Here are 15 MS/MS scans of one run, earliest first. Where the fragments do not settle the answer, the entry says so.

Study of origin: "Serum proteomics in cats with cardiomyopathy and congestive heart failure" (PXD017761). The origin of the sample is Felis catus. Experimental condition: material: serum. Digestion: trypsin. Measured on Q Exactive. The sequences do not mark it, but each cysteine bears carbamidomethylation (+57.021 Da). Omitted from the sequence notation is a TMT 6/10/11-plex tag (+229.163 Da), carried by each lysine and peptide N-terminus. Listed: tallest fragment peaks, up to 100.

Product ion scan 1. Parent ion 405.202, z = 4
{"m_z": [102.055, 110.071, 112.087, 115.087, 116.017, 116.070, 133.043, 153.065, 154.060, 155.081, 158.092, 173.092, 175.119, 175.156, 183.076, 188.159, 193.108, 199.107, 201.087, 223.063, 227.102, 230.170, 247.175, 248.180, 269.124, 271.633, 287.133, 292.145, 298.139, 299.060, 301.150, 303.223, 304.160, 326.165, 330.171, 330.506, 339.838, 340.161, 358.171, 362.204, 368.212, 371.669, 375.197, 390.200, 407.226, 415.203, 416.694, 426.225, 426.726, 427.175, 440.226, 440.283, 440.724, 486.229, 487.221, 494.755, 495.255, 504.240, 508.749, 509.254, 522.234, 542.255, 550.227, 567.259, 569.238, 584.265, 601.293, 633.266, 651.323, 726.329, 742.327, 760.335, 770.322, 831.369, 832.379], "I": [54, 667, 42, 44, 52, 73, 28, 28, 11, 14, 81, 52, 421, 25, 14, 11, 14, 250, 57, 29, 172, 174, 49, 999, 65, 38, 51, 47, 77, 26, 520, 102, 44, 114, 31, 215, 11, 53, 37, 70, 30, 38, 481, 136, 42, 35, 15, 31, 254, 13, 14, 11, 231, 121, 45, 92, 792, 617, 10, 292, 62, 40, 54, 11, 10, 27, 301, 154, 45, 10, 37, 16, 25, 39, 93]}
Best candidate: no peptide assigned

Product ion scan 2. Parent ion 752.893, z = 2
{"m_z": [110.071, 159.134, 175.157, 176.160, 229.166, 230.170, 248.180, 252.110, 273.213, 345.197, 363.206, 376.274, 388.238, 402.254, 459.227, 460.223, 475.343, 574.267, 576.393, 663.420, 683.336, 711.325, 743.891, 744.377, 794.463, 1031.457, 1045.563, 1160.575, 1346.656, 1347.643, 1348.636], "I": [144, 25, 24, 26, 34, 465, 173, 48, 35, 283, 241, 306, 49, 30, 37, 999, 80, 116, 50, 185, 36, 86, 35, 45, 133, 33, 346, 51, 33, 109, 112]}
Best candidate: DN[+0.9840]NHMSTVK
Confidence: confident, 99%
Ions assigned:
110.07	imm H
230.17	cleaved tag
252.11	int. NH
345.20	b1
376.27	y1
460.22	b2
475.34	y2
574.27	b3
576.39	y3
663.42	y4
711.33	b4
743.89	precursor-H2O++
744.38	precursor-NH3++
794.46	y5
1045.56	y7

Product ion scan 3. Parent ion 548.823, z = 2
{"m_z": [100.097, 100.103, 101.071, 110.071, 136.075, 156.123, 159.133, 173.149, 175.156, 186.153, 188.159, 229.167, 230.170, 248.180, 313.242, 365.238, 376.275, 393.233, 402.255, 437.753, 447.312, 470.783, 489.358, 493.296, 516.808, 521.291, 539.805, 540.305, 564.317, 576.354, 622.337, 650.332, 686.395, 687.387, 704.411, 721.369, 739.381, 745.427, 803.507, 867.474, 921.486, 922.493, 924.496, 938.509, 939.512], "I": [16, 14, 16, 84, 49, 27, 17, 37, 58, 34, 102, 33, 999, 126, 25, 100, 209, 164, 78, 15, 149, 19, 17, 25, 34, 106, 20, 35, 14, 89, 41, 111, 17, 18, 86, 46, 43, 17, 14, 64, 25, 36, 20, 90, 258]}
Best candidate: unassigned

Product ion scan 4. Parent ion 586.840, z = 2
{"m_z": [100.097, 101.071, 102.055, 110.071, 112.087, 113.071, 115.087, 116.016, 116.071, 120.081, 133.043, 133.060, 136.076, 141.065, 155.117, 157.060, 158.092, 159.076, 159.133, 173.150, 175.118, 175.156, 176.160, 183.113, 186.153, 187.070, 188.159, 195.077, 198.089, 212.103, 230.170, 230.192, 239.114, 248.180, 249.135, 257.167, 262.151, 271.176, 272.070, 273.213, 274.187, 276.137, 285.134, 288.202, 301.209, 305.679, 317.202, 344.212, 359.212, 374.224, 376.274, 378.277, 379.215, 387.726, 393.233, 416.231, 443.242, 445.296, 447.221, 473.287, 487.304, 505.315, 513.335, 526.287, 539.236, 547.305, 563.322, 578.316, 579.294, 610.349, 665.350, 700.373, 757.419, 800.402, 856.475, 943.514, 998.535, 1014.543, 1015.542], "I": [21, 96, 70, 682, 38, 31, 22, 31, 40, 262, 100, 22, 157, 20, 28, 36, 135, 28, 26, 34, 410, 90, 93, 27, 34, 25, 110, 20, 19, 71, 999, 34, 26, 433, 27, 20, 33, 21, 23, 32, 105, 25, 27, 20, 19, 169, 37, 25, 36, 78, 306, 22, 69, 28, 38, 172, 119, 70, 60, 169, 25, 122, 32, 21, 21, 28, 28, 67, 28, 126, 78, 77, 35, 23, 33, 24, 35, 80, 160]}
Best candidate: SGVHFQLR
Confidence: confident, 98%
Ions assigned:
101.07	imm Q
110.07	imm H
112.09	imm R-NH3
120.08	imm F
158.09	y1-NH3
175.12	y1
230.17	cleaved tag
271.18	y2-NH3
288.20	y2
305.68	b4++
317.20	b1
374.22	b2
379.22	b5++
443.24	b6++
445.30	a3
473.29	b3
563.32	y4
610.35	b4
757.42	b5
856.48	y7

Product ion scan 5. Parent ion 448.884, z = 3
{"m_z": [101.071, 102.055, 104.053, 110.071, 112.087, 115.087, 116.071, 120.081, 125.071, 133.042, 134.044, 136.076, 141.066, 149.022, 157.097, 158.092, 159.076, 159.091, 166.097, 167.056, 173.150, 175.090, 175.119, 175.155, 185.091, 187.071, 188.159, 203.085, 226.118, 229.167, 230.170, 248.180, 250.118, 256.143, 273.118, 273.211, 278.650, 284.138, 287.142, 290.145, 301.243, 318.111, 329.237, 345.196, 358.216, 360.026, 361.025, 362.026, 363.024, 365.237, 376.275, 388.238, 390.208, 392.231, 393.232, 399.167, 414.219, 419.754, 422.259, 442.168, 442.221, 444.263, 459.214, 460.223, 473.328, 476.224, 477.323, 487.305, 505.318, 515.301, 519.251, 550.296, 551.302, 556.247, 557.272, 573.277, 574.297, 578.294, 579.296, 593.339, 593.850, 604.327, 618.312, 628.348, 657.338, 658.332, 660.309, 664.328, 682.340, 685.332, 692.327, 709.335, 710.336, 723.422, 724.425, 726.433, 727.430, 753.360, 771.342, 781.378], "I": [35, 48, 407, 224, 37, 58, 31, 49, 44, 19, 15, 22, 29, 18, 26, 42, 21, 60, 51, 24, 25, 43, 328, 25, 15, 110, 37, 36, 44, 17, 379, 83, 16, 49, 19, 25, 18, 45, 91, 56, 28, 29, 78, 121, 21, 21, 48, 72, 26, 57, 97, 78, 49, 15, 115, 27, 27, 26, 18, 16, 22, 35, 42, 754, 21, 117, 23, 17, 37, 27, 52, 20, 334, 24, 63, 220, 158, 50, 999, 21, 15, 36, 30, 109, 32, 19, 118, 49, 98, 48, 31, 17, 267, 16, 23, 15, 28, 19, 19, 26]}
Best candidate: DDPQSPWDR
Confidence: confident, 99%
Ions assigned:
101.07	imm Q
112.09	imm R-NH3
158.09	y1-NH3
159.09	imm W
175.12	y1
230.17	cleaved tag
273.12	y2-NH3
287.14	y4++
290.15	y2
345.20	b1
399.17	int. PWD
460.22	b2
476.22	y3
556.25	y4-NH3
557.27	b3
573.28	y4
657.34	a4
660.31	y5
685.33	b4
771.34	y6-NH3

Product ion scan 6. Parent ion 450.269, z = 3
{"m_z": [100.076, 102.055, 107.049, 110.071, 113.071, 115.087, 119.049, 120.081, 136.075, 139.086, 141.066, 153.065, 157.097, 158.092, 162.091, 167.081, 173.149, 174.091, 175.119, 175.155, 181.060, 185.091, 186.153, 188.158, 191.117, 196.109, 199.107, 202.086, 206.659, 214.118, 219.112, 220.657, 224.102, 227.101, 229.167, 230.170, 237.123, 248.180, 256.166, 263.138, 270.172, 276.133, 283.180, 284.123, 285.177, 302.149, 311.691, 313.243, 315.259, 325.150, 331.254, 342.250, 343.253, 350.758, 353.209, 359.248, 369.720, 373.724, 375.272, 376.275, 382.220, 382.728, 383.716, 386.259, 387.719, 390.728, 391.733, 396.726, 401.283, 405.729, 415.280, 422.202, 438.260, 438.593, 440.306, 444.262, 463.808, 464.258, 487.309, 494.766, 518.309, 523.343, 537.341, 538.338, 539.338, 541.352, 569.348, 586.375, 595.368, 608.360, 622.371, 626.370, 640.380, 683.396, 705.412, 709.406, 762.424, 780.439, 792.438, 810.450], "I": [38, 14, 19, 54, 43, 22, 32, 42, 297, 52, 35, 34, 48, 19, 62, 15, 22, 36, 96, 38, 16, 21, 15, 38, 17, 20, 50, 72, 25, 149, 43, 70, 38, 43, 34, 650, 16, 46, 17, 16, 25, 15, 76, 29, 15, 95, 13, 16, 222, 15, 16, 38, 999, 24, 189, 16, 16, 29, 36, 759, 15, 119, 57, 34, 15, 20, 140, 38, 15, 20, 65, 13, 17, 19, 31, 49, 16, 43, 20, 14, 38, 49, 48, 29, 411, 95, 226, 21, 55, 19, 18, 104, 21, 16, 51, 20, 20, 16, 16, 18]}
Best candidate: LPEGTT[-18.0106]YK
Confidence: tentative, 45%
Other contenders: LPEGT[-18.0106]TYK, tentative, 45%
The fragments leave the site open.
Ions assigned, taking the likeliest candidate:
102.06	imm E
136.08	imm Y
157.10	int. TT[-18.0106]-CO
167.08	int. TT[-18.0106]-H2O
185.09	int. TT[-18.0106]
199.11	int. PE-CO
227.10	int. PE
230.17	cleaved tag
270.17	y2++
284.12	int. PEG
311.69	y3++
315.26	a1
343.25	b1
353.21	y4-H2O++
359.25	y1-NH3
376.28	y1
390.73	y5++
440.31	b2
444.26	precursor-H2O+++
494.77	y7-H2O++
539.34	y2
541.35	a3
569.35	b3
608.36	b4-H2O
622.37	y3
626.37	b4
705.41	y4-H2O
709.41	b5-H2O
780.44	y5
792.44	b6-H2O
810.45	b6

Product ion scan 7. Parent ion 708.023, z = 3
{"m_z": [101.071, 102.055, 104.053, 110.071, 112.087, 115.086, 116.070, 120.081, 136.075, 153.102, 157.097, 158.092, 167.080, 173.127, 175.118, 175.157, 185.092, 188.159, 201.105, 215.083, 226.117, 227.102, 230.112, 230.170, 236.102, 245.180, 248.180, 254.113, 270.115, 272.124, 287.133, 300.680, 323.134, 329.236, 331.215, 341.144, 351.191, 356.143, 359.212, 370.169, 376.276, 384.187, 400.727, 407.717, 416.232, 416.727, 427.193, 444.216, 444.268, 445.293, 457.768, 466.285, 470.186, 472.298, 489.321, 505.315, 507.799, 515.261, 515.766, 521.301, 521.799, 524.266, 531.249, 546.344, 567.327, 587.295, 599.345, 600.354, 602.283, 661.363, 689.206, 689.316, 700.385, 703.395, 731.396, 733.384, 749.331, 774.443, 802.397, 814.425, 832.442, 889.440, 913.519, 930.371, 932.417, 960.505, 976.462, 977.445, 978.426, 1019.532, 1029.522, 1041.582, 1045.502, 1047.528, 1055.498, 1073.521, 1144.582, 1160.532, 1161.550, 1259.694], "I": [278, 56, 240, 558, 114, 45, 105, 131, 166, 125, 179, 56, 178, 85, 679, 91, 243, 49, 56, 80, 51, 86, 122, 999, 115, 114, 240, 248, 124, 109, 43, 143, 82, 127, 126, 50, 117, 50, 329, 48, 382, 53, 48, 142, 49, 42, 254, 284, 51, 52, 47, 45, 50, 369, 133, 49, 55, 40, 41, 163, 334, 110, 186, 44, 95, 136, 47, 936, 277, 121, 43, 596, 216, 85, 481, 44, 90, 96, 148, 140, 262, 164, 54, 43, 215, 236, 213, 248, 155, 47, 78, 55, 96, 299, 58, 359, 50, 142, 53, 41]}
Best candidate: EIQMTQSPSSLSASPGDR isolated at M+2
Confidence: confident, 99%
Ions assigned:
101.07	imm Q
102.06	imm E
104.05	imm M
112.09	imm R-NH3
157.10	int. SP-CO
158.09	y1-NH3
167.08	int. SP-H2O
175.12	y1
185.09	int. SP
230.11	int. TQ
230.17	cleaved tag
254.11	int. SPS-H2O
272.12	int. SPS
331.22	a1
359.21	b1
427.19	y4-NH3
444.22	y4
472.30	b2
531.25	y5
600.35	b3
602.28	y6
689.32	y7
703.40	a4
731.40	b4
802.40	y8
814.43	b5-H2O
832.44	b5
889.44	y9
960.51	b6
976.46	y10
1019.53	a7
1029.52	b7-H2O
1047.53	b7
1055.50	y11-H2O
1073.52	y11
1144.58	b8
1160.53	y12

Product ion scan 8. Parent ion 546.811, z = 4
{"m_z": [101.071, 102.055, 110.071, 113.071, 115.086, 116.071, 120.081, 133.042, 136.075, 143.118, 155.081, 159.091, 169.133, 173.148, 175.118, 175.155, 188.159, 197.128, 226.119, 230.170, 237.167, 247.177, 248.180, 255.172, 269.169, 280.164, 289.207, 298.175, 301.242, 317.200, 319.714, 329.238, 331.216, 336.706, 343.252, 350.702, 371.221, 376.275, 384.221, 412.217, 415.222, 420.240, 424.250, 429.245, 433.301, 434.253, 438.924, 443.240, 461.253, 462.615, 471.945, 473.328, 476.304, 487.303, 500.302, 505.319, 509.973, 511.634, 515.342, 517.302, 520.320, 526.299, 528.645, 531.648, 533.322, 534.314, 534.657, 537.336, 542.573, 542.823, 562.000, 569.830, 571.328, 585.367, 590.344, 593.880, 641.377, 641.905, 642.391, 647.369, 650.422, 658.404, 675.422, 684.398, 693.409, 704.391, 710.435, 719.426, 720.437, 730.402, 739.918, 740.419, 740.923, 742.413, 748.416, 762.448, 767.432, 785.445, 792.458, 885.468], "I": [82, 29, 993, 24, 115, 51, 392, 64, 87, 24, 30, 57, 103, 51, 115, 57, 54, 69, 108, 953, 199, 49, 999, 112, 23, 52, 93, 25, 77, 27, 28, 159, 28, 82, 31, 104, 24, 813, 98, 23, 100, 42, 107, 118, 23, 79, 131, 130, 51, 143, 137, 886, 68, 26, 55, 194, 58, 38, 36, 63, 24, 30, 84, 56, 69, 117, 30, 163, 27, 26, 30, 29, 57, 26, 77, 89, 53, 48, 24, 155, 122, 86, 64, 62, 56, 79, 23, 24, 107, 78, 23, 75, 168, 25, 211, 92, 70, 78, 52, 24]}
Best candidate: HGIFTPVTNPQSGLEK isolated at M+1
Confidence: confident, 98%
Ions assigned:
101.07	imm Q
102.06	imm E
110.07	imm H
120.08	imm F
230.17	cleaved tag
269.17	b3++
280.16	int. TPV-H2O
298.18	int. TPV
376.28	y1
384.22	b5-H2O++
412.22	int. PVTN
424.25	b2
487.30	y2-H2O
505.32	y2
537.34	b3
647.37	b10++
658.40	y4-NH3
675.42	y4
684.40	b4
762.45	y5
767.43	b5-H2O
785.45	b5

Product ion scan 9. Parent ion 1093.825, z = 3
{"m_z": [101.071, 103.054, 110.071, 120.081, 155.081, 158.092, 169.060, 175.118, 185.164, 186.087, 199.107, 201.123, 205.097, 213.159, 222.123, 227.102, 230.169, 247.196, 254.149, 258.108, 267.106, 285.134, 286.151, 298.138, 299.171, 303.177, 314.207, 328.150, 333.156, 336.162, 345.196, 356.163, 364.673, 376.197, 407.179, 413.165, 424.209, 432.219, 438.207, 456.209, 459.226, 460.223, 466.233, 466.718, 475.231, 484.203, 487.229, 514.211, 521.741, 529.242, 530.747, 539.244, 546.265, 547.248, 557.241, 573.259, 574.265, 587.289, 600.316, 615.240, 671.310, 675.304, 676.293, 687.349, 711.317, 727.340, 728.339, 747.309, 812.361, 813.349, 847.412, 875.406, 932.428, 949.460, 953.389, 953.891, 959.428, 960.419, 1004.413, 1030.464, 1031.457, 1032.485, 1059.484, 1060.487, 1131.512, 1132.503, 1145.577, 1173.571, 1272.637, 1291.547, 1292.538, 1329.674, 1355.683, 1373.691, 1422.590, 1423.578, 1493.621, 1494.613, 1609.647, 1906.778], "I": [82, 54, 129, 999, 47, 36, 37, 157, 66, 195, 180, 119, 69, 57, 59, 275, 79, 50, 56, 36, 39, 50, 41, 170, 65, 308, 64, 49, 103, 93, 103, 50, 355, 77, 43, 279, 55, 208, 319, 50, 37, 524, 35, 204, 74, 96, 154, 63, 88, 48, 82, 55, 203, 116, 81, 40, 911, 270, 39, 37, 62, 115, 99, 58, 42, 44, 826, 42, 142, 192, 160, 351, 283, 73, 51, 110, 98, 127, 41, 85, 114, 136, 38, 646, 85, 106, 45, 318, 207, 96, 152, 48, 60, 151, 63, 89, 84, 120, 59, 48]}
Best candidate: DDNPGFGQLVTPEADAMCTAFHEN[+0.9840]EQR
Confidence: fairly confident, 85%
Ions assigned:
101.07	imm Q
110.07	imm H
120.08	imm F
155.08	int. PG
158.09	y1-NH3
175.12	y1
185.16	int. LV-CO
186.09	int. GQ
199.11	int. TP
201.12	int. VT
205.10	int. GF
213.16	int. LV
227.10	int. PE
230.17	cleaved tag
258.11	int. EQ
267.11	int. HE
285.13	int. FH
286.15	y2-NH3
298.14	int. PEA
299.17	int. GQL
303.18	y2
314.21	int. LVT
328.15	int. TPE
333.16	int. FGQ
345.20	b1
407.18	y6++
413.17	int. PEAD
432.22	y3
460.22	b2
484.20	int. PEADA
487.23	int. PGFGQ
529.24	y4-H2O
546.27	a3
547.25	y4
557.24	b3-NH3
574.27	b3
600.32	int. PGFGQL
671.31	b4
676.29	y5
711.32	b5-NH3
728.34	b5
813.35	y6
847.41	a6
875.41	b6
932.43	b7
953.89	y16++
960.42	y7
1004.41	y17++
1031.46	y8
1060.49	b8
1132.50	y9
1145.58	a9
1173.57	b9
1272.64	b10
1292.54	y10
1355.68	b11-H2O
1373.69	b11
1423.58	y11
1494.61	y12
1609.65	y13
1906.78	y16

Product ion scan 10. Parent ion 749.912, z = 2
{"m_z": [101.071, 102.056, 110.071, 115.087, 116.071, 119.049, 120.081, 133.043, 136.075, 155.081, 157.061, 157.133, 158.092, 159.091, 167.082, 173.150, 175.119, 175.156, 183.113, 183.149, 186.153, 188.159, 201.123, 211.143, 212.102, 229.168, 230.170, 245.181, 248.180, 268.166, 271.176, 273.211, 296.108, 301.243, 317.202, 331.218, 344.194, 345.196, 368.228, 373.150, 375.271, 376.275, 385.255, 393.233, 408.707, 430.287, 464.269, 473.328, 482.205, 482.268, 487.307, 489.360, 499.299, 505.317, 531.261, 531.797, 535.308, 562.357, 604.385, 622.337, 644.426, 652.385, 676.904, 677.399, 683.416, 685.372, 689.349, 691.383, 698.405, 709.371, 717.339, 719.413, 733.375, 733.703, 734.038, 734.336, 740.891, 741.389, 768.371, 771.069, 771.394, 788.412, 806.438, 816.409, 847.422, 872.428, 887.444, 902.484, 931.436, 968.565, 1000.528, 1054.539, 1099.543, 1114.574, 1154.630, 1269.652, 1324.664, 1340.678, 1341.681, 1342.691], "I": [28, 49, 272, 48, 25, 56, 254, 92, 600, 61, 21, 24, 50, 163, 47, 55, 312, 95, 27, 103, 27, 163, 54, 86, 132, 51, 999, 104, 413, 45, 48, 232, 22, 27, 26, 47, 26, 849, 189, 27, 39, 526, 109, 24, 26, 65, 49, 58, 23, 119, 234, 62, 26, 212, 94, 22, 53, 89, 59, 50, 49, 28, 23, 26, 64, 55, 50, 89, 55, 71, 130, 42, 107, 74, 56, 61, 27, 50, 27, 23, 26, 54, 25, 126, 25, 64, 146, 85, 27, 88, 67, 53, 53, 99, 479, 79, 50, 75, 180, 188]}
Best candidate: N[+0.9840]GEWVALNPLR
Confidence: confident, 99%
Ions assigned:
102.06	imm E
158.09	y1-NH3
159.09	imm W
175.12	y1
230.17	cleaved tag
271.18	y2-NH3
317.20	a1
345.20	b1
368.23	y3-NH3
373.15	int. GEW
385.26	y3
482.27	y4-NH3
499.30	y4
531.26	b3
683.42	y6
689.35	a4
717.34	b4
788.41	a5
816.41	b5
887.44	b6
968.57	y8
1000.53	b7
1114.57	b8
1154.63	y10

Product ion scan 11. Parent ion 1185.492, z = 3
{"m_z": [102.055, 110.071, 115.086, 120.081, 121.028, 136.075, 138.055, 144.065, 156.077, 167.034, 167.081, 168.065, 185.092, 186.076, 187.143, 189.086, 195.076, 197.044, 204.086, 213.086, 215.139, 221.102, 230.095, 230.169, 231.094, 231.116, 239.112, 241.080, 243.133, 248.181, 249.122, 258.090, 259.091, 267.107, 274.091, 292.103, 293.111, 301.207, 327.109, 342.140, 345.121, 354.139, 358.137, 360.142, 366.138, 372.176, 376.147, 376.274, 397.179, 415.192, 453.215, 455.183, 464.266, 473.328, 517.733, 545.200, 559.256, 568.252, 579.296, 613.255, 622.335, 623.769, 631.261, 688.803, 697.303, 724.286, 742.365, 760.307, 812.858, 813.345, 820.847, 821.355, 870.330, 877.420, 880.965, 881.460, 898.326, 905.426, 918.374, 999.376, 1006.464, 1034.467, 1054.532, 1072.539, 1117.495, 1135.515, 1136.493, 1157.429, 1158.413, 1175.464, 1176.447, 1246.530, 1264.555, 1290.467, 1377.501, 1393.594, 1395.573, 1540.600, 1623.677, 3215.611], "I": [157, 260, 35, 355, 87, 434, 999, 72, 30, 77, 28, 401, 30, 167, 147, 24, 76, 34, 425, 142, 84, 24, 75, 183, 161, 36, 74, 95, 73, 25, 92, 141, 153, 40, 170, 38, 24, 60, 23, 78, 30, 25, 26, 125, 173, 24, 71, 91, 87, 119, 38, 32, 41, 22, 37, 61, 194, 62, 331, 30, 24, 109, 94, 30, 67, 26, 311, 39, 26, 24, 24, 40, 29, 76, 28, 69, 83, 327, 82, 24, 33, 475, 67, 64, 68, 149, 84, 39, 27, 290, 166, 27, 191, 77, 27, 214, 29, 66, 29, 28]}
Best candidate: AYDYYETEEFTIEEYSDPCSAESEHTSA isolated at M+2
Confidence: confident, 99%
Ions assigned:
102.06	imm E
110.07	imm H
120.08	imm F
136.08	imm Y
230.17	cleaved tag
301.21	b1
327.11	int. PCS-H2O
345.12	int. PCS
354.14	int. SEH
360.14	int. ETE
372.18	int. IEE
397.18	y4-H2O
415.19	y4
464.27	b2
545.20	int. PCSAE
579.30	b3
613.26	y6-H2O
631.26	y6
742.37	b4
760.31	y7
813.35	y8-H2O
905.43	b5
918.37	y9
1006.46	a6
1034.47	b6
1117.50	b7-H2O
1135.52	b7
1175.46	y11
1246.53	b8-H2O
1264.56	b8
1290.47	y12
1377.50	y13
1393.59	b9
1540.60	y14
1623.68	b11-H2O

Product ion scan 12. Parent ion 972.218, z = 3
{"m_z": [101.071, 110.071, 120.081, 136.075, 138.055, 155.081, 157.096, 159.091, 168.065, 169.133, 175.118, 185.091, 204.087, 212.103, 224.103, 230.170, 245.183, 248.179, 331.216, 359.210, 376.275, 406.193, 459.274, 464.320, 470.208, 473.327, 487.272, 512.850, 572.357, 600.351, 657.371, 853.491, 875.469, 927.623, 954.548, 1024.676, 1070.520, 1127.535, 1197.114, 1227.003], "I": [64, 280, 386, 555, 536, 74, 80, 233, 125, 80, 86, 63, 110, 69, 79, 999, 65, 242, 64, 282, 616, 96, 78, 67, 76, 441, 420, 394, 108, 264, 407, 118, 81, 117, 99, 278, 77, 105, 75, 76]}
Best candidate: CPPPEM[+15.9949]LGGPSIFIFPPKPK isolated at M+2
Confidence: leaning, 70%
Ions assigned:
120.08	imm F
212.10	int. GGP
230.17	cleaved tag
376.28	y1
464.32	y4++
473.33	y2
512.85	y5++
927.62	y4
1024.68	y5
1070.52	b7
1127.54	b8

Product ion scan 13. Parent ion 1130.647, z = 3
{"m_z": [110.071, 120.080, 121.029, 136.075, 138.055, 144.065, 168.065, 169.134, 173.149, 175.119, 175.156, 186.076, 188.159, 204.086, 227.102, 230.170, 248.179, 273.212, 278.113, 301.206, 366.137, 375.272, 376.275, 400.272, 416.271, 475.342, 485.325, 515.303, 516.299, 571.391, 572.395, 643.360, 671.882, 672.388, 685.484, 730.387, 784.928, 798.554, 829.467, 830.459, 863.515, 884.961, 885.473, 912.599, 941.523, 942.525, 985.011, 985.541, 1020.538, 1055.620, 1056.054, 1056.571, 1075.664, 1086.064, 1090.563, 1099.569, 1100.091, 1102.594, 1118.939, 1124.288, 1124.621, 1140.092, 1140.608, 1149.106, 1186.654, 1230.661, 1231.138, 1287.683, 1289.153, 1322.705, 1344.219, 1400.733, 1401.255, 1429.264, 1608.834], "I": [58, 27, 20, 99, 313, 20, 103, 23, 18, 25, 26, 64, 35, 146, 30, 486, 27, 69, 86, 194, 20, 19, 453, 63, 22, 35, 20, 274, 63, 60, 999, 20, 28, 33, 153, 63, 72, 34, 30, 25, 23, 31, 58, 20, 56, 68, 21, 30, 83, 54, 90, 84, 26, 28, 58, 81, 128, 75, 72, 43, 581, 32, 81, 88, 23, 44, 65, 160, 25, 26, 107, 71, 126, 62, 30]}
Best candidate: AVDQSVLLM[+15.9949]RPEAELSAASVYNLLPVK isolated at M+2
Confidence: tentative, 45%
Other contenders: AVDQSVLLMRP[+15.9949]EAELSAASVYNLLPVK isolated at M+2, tentative, 45%
The fragments leave the site open.
Ions assigned, taking the likeliest candidate:
136.08	imm Y
230.17	cleaved tag
273.21	a1
301.21	b1
376.28	y1
400.27	b2
475.34	y2
515.30	b3
572.40	y3
643.36	b4
685.48	y4
730.39	b5
798.55	y5
829.47	b6
912.60	y6
1055.62	b8
1075.66	y7
1124.29	precursor-NH3+++
1124.62	precursor-NH3+++ 13C

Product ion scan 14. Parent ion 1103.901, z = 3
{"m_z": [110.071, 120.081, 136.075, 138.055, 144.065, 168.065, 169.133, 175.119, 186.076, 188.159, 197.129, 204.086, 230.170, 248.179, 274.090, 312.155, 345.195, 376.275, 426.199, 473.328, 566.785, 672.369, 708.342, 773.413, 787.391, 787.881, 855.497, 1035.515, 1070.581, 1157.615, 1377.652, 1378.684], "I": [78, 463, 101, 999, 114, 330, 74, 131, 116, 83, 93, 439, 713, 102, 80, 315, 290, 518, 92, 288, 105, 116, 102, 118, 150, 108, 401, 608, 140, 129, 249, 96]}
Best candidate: EELATFDPVDNIVFNM[+15.9949]ASGSAPTQLQLR isolated at M+1
Confidence: fairly confident, 85%
Ions assigned:
120.08	imm F
175.12	y1
230.17	cleaved tag
312.16	int. DPV
672.37	b4
773.41	b5
855.50	y7
1035.52	b7
1070.58	y10
1157.62	y11

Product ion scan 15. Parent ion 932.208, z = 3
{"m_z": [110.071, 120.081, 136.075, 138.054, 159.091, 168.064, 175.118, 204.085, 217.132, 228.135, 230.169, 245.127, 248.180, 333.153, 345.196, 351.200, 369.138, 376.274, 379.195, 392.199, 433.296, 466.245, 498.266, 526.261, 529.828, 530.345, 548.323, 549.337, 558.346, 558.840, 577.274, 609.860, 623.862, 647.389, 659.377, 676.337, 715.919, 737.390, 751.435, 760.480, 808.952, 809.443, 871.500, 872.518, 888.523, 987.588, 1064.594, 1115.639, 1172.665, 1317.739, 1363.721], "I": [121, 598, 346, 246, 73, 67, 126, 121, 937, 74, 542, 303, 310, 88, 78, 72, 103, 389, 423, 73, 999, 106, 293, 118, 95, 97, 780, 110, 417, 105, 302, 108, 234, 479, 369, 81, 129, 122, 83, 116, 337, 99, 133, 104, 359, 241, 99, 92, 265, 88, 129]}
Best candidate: DKVGLSGMAIADITLLSGFSALR isolated at M+1
Confidence: confident, 99%
Ions assigned:
120.08	imm F
175.12	y1
230.17	cleaved tag
345.20	b1
529.83	b6++
549.34	b7-H2O++
558.35	b7++
623.86	b8++
659.38	b9++
715.92	b10++
737.39	y7
751.44	b11++
808.95	b12++
1064.59	y10
1317.74	b9
1363.72	y13